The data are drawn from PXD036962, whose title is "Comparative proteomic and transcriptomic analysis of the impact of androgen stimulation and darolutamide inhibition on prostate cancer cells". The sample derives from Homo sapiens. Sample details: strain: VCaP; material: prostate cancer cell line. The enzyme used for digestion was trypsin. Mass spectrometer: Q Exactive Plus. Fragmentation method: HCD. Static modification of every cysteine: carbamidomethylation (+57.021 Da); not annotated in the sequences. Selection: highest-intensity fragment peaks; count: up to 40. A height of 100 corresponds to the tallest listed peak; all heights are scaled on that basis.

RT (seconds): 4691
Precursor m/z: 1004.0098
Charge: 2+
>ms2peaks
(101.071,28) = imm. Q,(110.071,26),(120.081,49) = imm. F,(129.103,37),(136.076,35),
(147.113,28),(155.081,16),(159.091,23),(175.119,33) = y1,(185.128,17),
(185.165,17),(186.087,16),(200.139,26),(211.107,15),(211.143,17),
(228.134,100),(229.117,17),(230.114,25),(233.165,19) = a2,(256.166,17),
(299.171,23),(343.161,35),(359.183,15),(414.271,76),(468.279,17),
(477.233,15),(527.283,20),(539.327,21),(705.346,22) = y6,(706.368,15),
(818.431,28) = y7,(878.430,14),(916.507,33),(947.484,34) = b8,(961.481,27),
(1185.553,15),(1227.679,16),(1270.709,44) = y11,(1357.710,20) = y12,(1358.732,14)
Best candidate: IFQNM(ox)SPLLELSSENLR (prob. 0.90)
Mods: oxidation on M5 | Precursor mass error: -4.6 ppm | Share of listed intensity explained: 26% | Bond coverage: 6 of 16 | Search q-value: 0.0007 | Protein: Importin-11 (IPO11, Q9UI26) | Position in protein: 688-704 | Residues the ladder does not order: I1-M5, P7-L8, L9-E10, S12-L16